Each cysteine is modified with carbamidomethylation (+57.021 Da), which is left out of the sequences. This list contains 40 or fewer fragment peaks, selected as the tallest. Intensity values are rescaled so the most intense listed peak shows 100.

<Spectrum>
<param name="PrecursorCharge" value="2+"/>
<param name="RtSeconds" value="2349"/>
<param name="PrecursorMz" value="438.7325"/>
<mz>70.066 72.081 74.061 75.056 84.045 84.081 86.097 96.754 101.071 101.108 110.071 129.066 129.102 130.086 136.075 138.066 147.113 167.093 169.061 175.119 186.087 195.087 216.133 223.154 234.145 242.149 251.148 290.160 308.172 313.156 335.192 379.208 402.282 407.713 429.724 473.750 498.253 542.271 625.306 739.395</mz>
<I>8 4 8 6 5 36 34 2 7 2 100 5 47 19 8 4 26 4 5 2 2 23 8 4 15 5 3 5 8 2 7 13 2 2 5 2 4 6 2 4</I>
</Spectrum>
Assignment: HGIAYTSK (0.99)
Modifications: none
Error: +0.4 ppm
Backbone bonds with an ion: 7 of 7
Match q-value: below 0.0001
Order not fixed by the main ion series: none
Peak labels:
T immonium	74.061
K-NH3 immonium	84.081
L/I immonium	86.097
K immonium	101.108
H immonium	110.071
y1-H2O	129.102
y1-NH3	130.086
Y immonium	136.075
y1	147.113
a2	167.093
b2	195.087
y2-H2O	216.133
y2	234.145
int GIA	242.149
b3-H2O	290.160
b3	308.172
b6-H2O++	313.156
y3	335.192
b4	379.208
prec-H2O++	429.724
y4	498.253
b5	542.271
b6-H2O	625.306
y7	739.395

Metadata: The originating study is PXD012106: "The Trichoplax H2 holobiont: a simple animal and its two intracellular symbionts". Derived from Trichoplax sp. H2. The proteins were cleaved with trypsin. The instrument in this experiment was Q Exactive; ions were fragmented by HCD.